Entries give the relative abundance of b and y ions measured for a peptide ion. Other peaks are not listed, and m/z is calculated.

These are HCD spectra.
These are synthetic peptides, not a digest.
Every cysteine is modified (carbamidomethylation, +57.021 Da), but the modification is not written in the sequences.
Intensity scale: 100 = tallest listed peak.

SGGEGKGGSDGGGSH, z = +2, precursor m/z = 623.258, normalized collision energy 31
145.061=6.00 (b2)
156.077=100.00 (y1)
202.082=12.00 (b3)
243.109=15.00 (y2)
300.130=7.00 (y3)
331.125=13.00 (b4)
357.152=4.00 (y4)
388.146=8.00 (b5)
414.173=33.01 (y5)
429.689=9.00 (y10²⁺)
458.199=20.00 (y11²⁺)
516.241=11.00 (b6)
522.721=8.00 (y12²⁺)
529.200=4.00 (y6)
551.231=20.00 (y13²⁺)
573.263=11.00 (b7)
579.742=15.00 (y14²⁺)
616.232=7.00 (y7)
630.284=3.00 (b8)
673.254=18.01 (y8)
717.316=3.00 (b9)
730.275=71.00 (y9)
832.343=15.00 (b10)
858.370=9.00 (y10)
915.391=21.00 (y11)
946.386=5.00 (b12)
1003.408=5.00 (b13)
1090.440=20.00 (b14)

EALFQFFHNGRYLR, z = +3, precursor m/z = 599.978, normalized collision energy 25
175.119=2.00 (y1)
201.087=22.00 (b2)
314.171=13.00 (b3)
389.720=8.00 (y6²⁺)
458.249=12.00 (y7²⁺)
461.239=2.00 (b4)
531.783=22.00 (y8²⁺)
589.298=2.00 (b5)
605.317=64.01 (y9²⁺)
669.347=77.00 (y10²⁺)
736.366=2.00 (b6)
742.881=100.00 (y11²⁺)
799.423=43.99 (y12²⁺)
812.407=2.00 (b13²⁺)
834.942=5.00 (y13²⁺)

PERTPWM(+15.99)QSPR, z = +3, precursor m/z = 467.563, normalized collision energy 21
359.204=28.56 (y3)
384.195=42.85 (b6²⁺)
457.713=57.13 (b7²⁺)
459.219=14.28 (y7²⁺)
487.262=57.13 (y4)
587.793=57.13 (y9²⁺)
634.298=28.56 (y5)
652.314=100.00 (y10²⁺)

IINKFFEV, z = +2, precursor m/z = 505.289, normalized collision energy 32
118.086=45.00 (y1)
227.175=38.99 (b2)
247.129=10.00 (y2)
341.218=8.00 (b3)
394.197=5.00 (y3)
469.313=7.00 (b4)
541.266=5.00 (y4)
616.382=18.99 (b5)
669.361=25.00 (y5)
763.450=12.00 (b6)
783.404=100.00 (y6)
892.493=14.00 (b7)
896.488=37.01 (y7)

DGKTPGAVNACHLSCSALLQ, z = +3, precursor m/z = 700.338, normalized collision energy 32
147.076=40.99 (y1)
260.160=18.99 (y2)
301.151=14.00 (b3)
402.198=38.99 (b4)
456.233=4.00 (b10²⁺)
627.310=10.00 (b7)
661.320=7.00 (b13²⁺)
784.851=7.00 (b15²⁺)
828.367=23.00 (b16²⁺)
840.421=6.00 (b9)
863.885=100.00 (b17²⁺)
920.427=58.01 (b18²⁺)
976.969=5.00 (b19²⁺)

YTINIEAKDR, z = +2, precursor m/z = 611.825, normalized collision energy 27
175.119=20.00 (y1)
265.118=48.00 (b2)
290.146=9.00 (y2)
366.206=2.00 (y6²⁺)
378.202=3.00 (b3)
418.241=7.00 (y3)
423.227=23.00 (y7²⁺)
479.769=100.00 (y8²⁺)
489.278=25.00 (y4)
492.245=20.00 (b4)
530.293=56.01 (y9²⁺)
605.329=11.00 (b5)
618.321=81.98 (y5)
731.405=40.99 (y6)
734.372=3.00 (b6)
845.448=89.99 (y7)
958.532=52.98 (y8)
1048.531=8.00 (b9)
1059.579=8.00 (y9)

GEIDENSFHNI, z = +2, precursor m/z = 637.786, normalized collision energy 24
132.102=1.00 (y1)
187.071=42.99 (b2)
246.145=4.00 (y2)
300.155=20.00 (b3)
383.204=16.00 (y3)
415.182=11.00 (b4)
430.698=1.00 (y7²⁺)
488.212=2.00 (y8²⁺)
530.272=12.00 (y4)
544.225=9.00 (b5)
544.754=58.01 (y9²⁺)
572.239=3.00 (b10²⁺)
609.275=2.00 (y10²⁺)
617.304=25.00 (y5)
658.268=4.00 (b6)
731.347=34.01 (y6)
745.300=3.00 (b7)
860.390=30.00 (y7)
975.417=100.00 (y8)
1029.427=4.00 (b9)
1088.501=30.00 (y9)
1143.470=3.00 (b10)

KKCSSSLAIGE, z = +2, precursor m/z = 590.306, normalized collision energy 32
148.060=21.00 (y1)
205.082=48.00 (y2)
257.197=2.00 (b2)
318.166=15.00 (y3)
389.203=2.00 (y4)
396.208=7.00 (b7²⁺)
417.228=2.00 (b3)
431.726=31.01 (b8²⁺)
488.268=16.00 (b9²⁺)
504.260=2.00 (b4)
516.779=3.00 (b10²⁺)
591.292=3.00 (b5)
678.324=5.00 (b6)
791.408=17.00 (b7)
862.445=100.00 (b8)
975.529=27.00 (b9)
1032.551=5.00 (b10)
1051.509=1.00 (y10)

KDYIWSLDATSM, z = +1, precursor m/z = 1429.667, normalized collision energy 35
150.058=2.00 (y1)
237.090=9.00 (y2)
244.129=93.02 (b2)
338.138=5.00 (y3)
407.193=62.99 (b3)
520.277=100.00 (b4)
524.202=3.00 (y5)
637.286=8.00 (y6)
706.356=89.01 (b5)
793.388=72.02 (b6)
906.472=49.00 (b7)
910.398=12.00 (y8)
1021.499=62.01 (b8)
1092.536=31.01 (b9)
1193.584=18.99 (b10)
1280.616=7.00 (b11)

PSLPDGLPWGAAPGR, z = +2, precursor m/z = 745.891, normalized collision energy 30
185.092=26.00 (b2)
298.176=14.00 (b3)
329.193=13.00 (y3)
395.229=2.00 (b4)
400.230=7.00 (y4)
406.214=5.00 (y8²⁺)
471.267=2.00 (y5)
510.256=4.00 (b5)
528.289=8.00 (y6)
567.277=2.00 (b6)
597.307=28.00 (y12²⁺)
653.849=12.00 (y13²⁺)
680.361=9.00 (b7)
714.368=6.00 (y7)
811.421=100.00 (y8)
924.505=4.00 (y9)
981.526=23.00 (y10)
1096.553=8.00 (y11)
1162.589=2.00 (b12)
1193.606=95.02 (y12)
1306.690=4.00 (y13)
1393.722=4.00 (y14)

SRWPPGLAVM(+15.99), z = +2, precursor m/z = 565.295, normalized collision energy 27
166.053=100.00 (y1)
244.140=8.00 (b2)
265.122=50.98 (y2)
336.159=13.00 (y3)
397.719=11.00 (b7²⁺)
430.220=13.00 (b3)
433.238=28.00 (b8²⁺)
449.243=1.00 (y4)
482.772=11.00 (b9²⁺)
506.264=2.00 (y5)
527.273=9.00 (b4)
603.317=13.00 (y6)
624.325=2.00 (b5)
681.347=7.00 (b6)
700.370=13.00 (y7)
794.431=37.01 (b7)
865.468=97.02 (b8)
886.449=6.00 (y8)
964.536=81.98 (b9)

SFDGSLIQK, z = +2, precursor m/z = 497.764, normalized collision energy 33
147.113=13.00 (y1)
235.108=32.01 (b2)
275.171=35.01 (y2)
350.135=7.00 (b3)
388.255=22.00 (y3)
454.248=1.00 (y8²⁺)
501.340=8.00 (y4)
588.372=7.00 (y5)
645.393=42.99 (y6)
760.420=100.00 (y7)
907.488=3.00 (y8)

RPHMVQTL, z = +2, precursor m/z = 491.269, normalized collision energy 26
132.102=31.01 (y1)
233.150=54.00 (y2)
254.161=58.01 (b2)
261.634=10.00 (b4²⁺)
311.168=15.00 (b5²⁺)
361.208=30.00 (y3)
375.197=81.01 (b6²⁺)
391.220=15.00 (b3)
425.721=66.02 (b7²⁺)
522.261=27.00 (b4)
621.329=68.02 (b5)
728.376=22.00 (y6)
749.388=100.00 (b6)
850.435=18.01 (b7)